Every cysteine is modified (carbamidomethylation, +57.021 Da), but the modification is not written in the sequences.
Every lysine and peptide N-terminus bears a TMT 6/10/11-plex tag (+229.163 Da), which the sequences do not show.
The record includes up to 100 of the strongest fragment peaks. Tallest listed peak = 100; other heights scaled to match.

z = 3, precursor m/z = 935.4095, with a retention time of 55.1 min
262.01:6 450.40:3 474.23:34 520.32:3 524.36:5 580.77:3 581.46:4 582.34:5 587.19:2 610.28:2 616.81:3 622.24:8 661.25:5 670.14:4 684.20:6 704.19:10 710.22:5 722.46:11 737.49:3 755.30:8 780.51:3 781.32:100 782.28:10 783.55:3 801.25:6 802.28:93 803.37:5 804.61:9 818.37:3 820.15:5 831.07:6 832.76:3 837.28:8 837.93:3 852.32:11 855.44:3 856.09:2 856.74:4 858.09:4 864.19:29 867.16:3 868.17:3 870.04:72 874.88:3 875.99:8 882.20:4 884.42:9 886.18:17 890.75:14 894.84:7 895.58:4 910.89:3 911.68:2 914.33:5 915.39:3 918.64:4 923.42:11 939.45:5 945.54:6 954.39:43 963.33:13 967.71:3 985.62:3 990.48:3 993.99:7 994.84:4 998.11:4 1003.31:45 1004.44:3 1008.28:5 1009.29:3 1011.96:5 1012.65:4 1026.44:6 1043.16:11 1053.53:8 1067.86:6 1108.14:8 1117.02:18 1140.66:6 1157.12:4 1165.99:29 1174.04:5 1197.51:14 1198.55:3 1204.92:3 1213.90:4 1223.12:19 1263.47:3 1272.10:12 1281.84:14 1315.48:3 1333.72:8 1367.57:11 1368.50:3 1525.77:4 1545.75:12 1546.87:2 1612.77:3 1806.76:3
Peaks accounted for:
262.01	y2 +SR
474.23	y4 +PD
587.19	y5 +I
781.32	y7 +PP
852.32	y8 +A
939.45	y9 +S
1053.53	y10 +N
1197.51	y12 +GS
1367.57	y14 +GL
1525.77	y16 +SA
1612.77	y17 +S
855.44	y18 2+ +P
1806.76	y19 +P
1043.16	y21 2+ +PT(ph)
804.61	b12 2+
832.76	b13 2+ +G
1272.10	b22 2+
1315.48	b23 2+ +S
945.54	y20-H3PO4 2+
993.99	y21-H3PO4 2+
622.24	b3-H3PO4
670.14	b10-H3PO4 2+
755.30	b12-H3PO4 2+
884.42	b15-H3PO4 2+
963.33	b17-H3PO4 2+
1003.31	b17-H2O 2+
1011.96	b18-H3PO4 2+
1117.02	b20-H3PO4 2+
1223.12	b22-H3PO4 2+
1165.99	b20 2+ or b21-H3PO4 2+
782.28	y7 isotope
1198.55	y12 isotope
1368.50	y14 isotope
First choice: S(ph)RS(ph)PT(ph)PPSSAGLGSNSAPPIPDSR - about even, 60%; else S(ph)RS(ph)PTPPS(ph)SAGLGSNSAPPIPDSR - less likely, 25%; else S(ph)RS(ph)PTPPSS(ph)AGLGSNSAPPIPDSR - less likely, 10%
The site of the modification is ambiguous.
From protein: Calcium homeostasis endoplasmic reticulum protein (CHERP, Q8IWX8)

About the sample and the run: Source species: Homo sapiens. Sample details: strain: HEK293T; material: cells; extract: phosphopeptide enrichment (Fe-NTA); fraction: 3. The protein sample was treated with trypsin for digestion. MS/MS on Orbitrap Fusion Lumos, fragmentation by CID. Fragment m/z values are accurate only to about 0.5.